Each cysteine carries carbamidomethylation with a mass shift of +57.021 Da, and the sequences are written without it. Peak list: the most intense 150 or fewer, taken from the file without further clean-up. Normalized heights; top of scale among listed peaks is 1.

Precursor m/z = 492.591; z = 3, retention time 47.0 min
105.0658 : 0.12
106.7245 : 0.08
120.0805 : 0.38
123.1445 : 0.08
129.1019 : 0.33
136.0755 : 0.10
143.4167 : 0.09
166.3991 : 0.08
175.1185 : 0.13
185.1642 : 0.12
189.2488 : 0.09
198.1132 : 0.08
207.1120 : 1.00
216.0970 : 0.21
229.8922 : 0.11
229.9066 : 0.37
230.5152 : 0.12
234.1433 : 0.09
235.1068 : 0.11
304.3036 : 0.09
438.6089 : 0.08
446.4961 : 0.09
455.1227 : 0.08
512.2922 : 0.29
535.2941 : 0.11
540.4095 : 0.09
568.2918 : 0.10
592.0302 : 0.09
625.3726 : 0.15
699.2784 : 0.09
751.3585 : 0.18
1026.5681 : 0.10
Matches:
* SFSQSSNLITHVR (good)
Mods: none; Formula: C63H102N20O21; Theoretical neutral mass: 1474.7528 Da; Explained intensity: 45%; Backbone bonds with an ion: 5 of 12; Protein match: Zinc finger protein 629 (ZNF629, Q9UEG4); Species: Homo sapiens
Identified fragments: 120.08 (imm(F)); 175.12 (y1); 207.11 (a2); 216.10 (int(SQ)); 235.11 (b2); 512.29 (y4); 625.37 (y5); 1026.57 (y9)

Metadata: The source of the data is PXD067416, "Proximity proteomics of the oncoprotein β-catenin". The specimen is from Homo sapiens. Sample conditions: strain: HEK293T; material: cells, streptavidin pull-down of biotinylated proteins; treatment: biotin; dose: 500 µM biotin; time: 0.5 h biotin labelling; medium: DMEM with 10% fetal bovine serum. Protein digestion was performed with trypsin. Instrument: LTQ Orbitrap Velos, HCD.